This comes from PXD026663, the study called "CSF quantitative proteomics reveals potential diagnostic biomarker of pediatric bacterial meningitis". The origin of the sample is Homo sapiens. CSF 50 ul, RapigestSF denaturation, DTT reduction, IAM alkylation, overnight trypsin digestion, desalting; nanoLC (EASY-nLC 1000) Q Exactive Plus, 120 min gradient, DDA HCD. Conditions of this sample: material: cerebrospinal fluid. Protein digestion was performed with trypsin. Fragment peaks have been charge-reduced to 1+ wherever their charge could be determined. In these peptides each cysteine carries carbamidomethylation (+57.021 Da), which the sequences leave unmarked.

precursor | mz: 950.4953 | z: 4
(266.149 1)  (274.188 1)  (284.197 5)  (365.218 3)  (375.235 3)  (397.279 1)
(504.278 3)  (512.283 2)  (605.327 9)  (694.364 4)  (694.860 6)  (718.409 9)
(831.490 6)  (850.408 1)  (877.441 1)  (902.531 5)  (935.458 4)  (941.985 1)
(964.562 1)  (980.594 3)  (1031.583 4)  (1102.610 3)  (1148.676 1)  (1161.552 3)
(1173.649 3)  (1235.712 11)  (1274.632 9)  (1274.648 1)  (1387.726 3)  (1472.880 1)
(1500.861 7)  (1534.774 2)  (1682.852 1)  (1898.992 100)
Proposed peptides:
1. AVLLQALDRPASPPAPSGSQQGPEEEAAEALLTETVR, 0.90
Elemental formula: C163H268N46O58
Calculated monoisotopic mass: 3797.9436 Da
Matched intensity: 34%
Precursor neutral mass: 3797.952 Da
Peptide ends: one end was not made by the enzyme
Order not fixed by the main ion series: A1-L3, Q5-R9, P10-A11, P13-A15, P16-E26, V36-R37
Peak annotations:
internal-PPA: 266.149
y(2): 274.188
b(3): 284.197
y(3): 375.235
b(4): 397.279
y(4): 504.278
y(5): 605.327
y(6): 718.409
y(7): 831.490
y(8): 902.531
b(9): 980.594
y(9): 1031.583
y(10): 1102.610
b(11): 1148.676
y(11): 1173.649
b(12): 1235.712
b(15): 1500.861